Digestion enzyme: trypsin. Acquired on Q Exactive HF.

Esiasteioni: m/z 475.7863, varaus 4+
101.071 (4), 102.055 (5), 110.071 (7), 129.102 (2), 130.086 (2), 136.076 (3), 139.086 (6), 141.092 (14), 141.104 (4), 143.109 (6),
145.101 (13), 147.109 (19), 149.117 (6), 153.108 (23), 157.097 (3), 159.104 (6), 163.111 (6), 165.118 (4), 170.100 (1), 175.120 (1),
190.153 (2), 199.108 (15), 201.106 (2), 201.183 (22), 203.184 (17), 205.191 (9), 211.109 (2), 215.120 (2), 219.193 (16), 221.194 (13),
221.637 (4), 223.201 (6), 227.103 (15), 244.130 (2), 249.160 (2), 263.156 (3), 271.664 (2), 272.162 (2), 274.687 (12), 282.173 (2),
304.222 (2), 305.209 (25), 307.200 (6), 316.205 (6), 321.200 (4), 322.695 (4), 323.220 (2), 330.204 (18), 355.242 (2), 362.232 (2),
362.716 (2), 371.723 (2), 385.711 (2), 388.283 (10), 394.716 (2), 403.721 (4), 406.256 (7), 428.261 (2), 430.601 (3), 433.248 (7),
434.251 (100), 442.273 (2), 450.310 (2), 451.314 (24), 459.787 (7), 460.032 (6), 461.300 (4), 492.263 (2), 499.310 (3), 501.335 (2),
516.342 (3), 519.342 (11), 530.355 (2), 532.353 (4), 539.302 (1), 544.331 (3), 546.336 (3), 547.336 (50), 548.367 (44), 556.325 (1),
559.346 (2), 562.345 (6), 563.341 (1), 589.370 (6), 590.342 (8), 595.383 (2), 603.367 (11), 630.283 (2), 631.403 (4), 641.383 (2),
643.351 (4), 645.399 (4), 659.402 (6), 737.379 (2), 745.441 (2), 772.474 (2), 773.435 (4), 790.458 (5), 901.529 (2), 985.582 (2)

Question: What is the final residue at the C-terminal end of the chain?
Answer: Lysine (K).

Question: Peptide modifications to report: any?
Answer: Affirmative: an iTRAQ 8-plex tag on the N-terminus, an iTRAQ 8-plex tag on K5, oxidation on M6 and an iTRAQ 8-plex tag on K8.

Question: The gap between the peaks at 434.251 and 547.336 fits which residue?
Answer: The gap is 113.085, which matches leucine or isoleucine (L/I), residue mass 113.084.

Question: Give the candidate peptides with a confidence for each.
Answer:
- (+304.21)-ELPEK(+304.21)M(+15.99)PK(+304.21) - 0.99

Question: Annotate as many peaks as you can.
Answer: 434.251 is b(1)+, 547.336 is b(2)+, 548.367 is y(2)+, 305.209 is cleaved tag, 451.314 is y(1)+, 274.687 is y(2)++, 519.342 is a(2)+, 603.367 is b(5)++, 459.787 is prec-CH4SO++++, 406.256 is a(1)+, 659.402 is PEK(+304.21) internal, 102.055 is immonium E, 631.403 is y(3)-CH4SO+, 773.435 is b(4)+, 530.355 is y(2)-H2O+, 641.383 is PEK(+304.21)-H2O internal